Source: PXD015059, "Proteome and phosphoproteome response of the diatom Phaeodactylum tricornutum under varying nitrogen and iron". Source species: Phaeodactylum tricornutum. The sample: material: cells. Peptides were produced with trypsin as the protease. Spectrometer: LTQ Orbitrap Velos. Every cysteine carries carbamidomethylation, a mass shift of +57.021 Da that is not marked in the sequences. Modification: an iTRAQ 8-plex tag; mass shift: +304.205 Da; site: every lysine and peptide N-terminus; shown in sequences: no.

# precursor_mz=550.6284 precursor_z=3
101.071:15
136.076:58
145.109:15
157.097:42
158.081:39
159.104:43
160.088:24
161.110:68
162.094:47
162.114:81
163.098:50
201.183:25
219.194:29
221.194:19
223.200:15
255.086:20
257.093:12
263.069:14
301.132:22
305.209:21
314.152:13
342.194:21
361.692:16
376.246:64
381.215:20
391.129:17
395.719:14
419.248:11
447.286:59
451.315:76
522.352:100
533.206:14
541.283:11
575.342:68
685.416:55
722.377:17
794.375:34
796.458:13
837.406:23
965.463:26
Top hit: AAQM[Oxidation]DQYAK
Estimated confidence: high, 99%
Formula: C57[13C]14H116N18[15N]2O22S
Monoisotopic mass: 1648.8704 Da
Precursor mass error: -4.3 ppm
Matched intensity: 46%
Backbone bonds with an ion: 8 of 8
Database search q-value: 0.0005
Species: Phaeodactylum tricornutum
Residues the ladder does not order: none
Assignments:
y1 +K 451.315
y2 +A 522.352
y3 +Y 685.416
b1 +A 376.246
b2 +A 447.286
b3 +Q 575.342
b4 +M[Oxidation] 722.377
b5 +D 837.406
b6 +Q 965.463
internal M[Oxidation]D 263.069
internal QM[Oxidation]D 391.129
Imm-Q 101.071
Imm-Y 136.076
cleaved tag 305.209